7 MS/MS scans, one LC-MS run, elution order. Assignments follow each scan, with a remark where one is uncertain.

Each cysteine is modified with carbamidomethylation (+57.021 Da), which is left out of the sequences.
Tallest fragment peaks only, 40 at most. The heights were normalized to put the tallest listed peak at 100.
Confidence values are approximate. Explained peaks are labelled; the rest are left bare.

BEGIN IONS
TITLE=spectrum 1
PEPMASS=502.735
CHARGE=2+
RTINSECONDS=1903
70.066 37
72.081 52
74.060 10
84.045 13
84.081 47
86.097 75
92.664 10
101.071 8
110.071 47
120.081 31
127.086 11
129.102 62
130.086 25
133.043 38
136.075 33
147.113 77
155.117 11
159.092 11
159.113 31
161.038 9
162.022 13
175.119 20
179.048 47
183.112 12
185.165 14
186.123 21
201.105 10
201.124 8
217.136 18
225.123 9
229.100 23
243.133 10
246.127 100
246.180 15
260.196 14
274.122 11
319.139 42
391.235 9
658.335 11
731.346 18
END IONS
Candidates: unknown

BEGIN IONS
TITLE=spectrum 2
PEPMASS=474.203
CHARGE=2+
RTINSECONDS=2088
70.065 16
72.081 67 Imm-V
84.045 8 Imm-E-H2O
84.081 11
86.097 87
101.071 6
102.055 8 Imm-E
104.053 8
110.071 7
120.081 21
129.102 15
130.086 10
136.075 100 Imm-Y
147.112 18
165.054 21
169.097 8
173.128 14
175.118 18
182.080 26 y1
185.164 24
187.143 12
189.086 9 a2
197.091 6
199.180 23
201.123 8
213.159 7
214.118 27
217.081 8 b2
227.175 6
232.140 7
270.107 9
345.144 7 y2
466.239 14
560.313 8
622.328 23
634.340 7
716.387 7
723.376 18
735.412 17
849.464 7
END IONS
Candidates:
1. SEDTAVYY [25%]

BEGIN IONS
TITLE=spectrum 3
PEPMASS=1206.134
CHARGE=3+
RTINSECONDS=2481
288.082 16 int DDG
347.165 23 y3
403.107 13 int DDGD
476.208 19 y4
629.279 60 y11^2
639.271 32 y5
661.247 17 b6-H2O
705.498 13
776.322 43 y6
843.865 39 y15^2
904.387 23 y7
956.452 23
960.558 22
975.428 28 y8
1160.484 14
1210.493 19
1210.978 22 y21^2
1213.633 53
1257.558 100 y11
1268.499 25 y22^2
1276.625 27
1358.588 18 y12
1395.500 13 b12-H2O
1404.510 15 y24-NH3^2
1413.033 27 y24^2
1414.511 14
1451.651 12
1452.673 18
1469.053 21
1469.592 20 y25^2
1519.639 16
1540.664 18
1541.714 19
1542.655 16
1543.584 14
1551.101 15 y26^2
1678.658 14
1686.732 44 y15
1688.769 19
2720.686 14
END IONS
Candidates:
1. LDDGDYLCEDGCQN[+0.9840]NCPACTPGQAQHYEGDR [40%]
2. LDDGDYLCEDGCQNN[+0.9840]CPACTPGQAQHYEGDR [30%]
3. LDDGDYLCEDGCQ[+0.9840]NNCPACTPGQAQHYEGDR [10%]
4. LDDGDYLCEDGCQNNCPACTPGQAQHYEGDR at M+1 [5%]

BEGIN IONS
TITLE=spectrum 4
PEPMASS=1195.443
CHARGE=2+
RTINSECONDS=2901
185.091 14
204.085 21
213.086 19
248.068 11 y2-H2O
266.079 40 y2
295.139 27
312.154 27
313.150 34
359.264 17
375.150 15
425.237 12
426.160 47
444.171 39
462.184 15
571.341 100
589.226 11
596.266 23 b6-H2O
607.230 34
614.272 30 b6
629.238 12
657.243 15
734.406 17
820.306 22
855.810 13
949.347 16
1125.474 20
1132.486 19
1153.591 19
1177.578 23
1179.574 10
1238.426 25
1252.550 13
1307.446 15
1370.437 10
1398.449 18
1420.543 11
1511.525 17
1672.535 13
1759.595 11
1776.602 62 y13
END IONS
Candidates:
1. VSDPSQPCDFHYECECICS [60%]

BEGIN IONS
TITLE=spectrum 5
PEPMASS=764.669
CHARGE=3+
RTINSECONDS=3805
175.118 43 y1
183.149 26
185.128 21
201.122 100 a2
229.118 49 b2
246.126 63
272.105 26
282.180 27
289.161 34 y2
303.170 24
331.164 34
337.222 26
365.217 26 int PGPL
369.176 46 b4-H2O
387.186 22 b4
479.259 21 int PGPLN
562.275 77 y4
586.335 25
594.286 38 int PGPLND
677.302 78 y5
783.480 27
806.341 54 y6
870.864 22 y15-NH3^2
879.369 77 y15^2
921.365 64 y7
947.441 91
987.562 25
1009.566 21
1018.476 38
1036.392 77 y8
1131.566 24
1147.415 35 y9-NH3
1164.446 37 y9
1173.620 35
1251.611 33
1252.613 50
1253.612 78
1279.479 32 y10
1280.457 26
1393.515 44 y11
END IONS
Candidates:
1. DLTGFPGPLNDQDN[+0.9840]EDCINR at M+1 [90%]
Elemental formula: C94H143N27O38S | Share of listed intensity explained: 58%

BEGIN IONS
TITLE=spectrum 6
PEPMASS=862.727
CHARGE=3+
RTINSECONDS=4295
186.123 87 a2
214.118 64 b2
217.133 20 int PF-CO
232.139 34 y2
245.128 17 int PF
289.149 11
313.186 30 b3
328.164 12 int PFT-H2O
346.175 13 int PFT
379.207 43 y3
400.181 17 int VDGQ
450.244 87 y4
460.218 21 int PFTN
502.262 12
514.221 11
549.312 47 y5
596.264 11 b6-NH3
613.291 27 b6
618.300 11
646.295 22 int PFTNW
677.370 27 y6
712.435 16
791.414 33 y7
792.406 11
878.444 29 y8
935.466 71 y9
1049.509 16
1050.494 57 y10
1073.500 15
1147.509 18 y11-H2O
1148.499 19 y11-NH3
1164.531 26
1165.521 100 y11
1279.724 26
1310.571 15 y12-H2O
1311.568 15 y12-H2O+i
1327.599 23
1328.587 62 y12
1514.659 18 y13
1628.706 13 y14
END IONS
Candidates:
1. NVVDGQPFTNWYDN[+0.9840]GSNQVAFGR [98%]
Elemental formula: C114H160N32O38 | Share of listed intensity explained: 85%

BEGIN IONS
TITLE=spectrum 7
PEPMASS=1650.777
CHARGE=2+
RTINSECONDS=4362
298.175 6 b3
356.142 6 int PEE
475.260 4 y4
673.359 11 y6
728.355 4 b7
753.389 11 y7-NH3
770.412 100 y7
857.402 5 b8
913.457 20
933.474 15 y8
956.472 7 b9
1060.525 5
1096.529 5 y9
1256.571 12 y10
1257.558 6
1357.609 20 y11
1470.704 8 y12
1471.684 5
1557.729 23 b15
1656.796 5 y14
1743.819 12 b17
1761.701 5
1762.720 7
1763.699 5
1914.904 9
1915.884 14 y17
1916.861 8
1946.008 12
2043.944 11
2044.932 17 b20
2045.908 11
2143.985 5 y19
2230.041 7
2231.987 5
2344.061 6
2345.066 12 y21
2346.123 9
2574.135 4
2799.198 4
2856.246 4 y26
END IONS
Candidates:
1. SPIFGPEEVNSVEGN[+0.9840]SVSITCYYPPTSVNR [80%]
2. SPIFGPEEVN[+0.9840]SVEGNSVSITCYYPPTSVNR [10%]
3. SPIFGPEEVNSVEGNSVSITCYYPPTSVNR at M+1 [5%]

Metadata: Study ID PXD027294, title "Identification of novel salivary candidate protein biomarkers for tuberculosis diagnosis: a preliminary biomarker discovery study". Sampled organism(s): Homo sapiens. Experimental condition: material: saliva. Proteins were subjected to digestion with trypsin. These are HCD spectra acquired on Q Exactive.